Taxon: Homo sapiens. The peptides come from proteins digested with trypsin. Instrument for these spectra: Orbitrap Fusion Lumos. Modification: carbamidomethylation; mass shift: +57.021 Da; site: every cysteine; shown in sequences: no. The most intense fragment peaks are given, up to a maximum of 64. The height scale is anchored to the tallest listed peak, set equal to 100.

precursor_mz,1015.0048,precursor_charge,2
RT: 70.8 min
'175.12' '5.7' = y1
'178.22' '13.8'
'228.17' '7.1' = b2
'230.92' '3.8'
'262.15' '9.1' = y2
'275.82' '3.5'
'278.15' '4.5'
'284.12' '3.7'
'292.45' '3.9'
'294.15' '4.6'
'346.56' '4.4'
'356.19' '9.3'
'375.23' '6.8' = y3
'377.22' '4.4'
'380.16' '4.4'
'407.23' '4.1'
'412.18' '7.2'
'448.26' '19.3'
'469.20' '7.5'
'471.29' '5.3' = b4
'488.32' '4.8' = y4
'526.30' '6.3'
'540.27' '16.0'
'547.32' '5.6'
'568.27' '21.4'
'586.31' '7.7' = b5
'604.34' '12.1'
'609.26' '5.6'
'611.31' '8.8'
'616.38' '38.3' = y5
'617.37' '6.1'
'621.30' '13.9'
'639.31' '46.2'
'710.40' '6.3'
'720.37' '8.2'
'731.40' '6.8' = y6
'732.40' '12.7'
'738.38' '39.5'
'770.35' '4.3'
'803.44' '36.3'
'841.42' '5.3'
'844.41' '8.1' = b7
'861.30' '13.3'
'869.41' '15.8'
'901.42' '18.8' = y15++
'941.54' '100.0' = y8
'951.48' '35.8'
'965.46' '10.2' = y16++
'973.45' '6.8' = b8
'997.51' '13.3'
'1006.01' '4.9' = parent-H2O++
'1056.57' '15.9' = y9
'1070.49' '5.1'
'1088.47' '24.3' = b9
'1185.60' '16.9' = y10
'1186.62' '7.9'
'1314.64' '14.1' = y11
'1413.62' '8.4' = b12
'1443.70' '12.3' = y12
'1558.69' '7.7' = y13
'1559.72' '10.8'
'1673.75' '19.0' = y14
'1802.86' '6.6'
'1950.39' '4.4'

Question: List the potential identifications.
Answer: VKKDDEEEDPLDQLISR (confidence 99%)

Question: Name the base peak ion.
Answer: Peak m/z 941.54 -> y8: the last 8 residues (PLDQLISR), charge 1+.